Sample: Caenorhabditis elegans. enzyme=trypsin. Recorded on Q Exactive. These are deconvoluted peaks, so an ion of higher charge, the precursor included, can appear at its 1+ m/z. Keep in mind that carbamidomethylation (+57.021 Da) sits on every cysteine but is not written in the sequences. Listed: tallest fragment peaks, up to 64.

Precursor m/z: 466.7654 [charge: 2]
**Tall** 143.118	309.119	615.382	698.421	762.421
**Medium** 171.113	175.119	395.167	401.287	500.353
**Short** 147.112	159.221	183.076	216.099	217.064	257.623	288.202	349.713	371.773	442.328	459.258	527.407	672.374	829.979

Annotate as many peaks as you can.
175.119 y1, 288.202 y2, 401.287 y3, 500.353 y4, 615.382 y5, 762.421 y6, 171.113 b2, 698.421 y6-CH4SO, 143.118 a2

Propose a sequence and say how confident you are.
GIM(ox)DVLIR
Confidence: 0.99

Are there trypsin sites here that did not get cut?
Zero.

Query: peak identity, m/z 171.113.
The ion b2 gives the peak at m/z 171.113; it corresponds to the first 2 residues (GI), charge 1+.

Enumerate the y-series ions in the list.
y1, y2, y3, y4, y5 and y6.